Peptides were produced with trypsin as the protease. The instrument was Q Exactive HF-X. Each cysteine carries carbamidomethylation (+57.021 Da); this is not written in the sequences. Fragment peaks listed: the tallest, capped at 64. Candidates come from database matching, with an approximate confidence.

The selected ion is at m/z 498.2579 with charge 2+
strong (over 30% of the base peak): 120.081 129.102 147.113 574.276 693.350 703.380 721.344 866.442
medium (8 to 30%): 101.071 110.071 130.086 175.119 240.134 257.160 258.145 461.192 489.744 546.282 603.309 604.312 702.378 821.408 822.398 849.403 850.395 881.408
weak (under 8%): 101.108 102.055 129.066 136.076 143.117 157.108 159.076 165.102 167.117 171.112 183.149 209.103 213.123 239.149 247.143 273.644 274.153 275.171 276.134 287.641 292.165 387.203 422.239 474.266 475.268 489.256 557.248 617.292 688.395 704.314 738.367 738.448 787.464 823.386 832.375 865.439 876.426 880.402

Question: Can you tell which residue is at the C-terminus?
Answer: Lysine, written K.

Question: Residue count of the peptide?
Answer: Its length is 8 residues.

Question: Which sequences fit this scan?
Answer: RSCGLFQK
Certainty: high, 98%

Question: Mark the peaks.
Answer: Q immonium = 101.07, K immonium = 101.11, F immonium = 120.08, y1-H2O+ = 129.10, y1-NH3+ = 130.09, int. GL-CO = 143.12, y1+ = 147.11, int. GL = 171.11, y2-H2O+ = 257.16, y2-NH3+ = 258.15, y2+ = 275.17, int. FQ = 276.13, b5++ = 287.64, y3+ = 422.24, b4+ = 461.19, p-H2O++ = 489.26, p-NH3++ = 489.74, a5+ = 546.28, b5-NH3+ = 557.25, b5+ = 574.28, a6+ = 693.35, b6-NH3+ = 704.31, b6+ = 721.34, a7+ = 821.41, b7-NH3+ = 832.38, b7+ = 849.40

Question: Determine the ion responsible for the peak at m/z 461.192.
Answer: The signal at m/z 461.192 is annotated b4+: the first 4 residues (RSCG), charge 1+.

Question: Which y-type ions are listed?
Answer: y1, y2 and y3.

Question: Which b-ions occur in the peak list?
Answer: b4, b5, b6 and b7.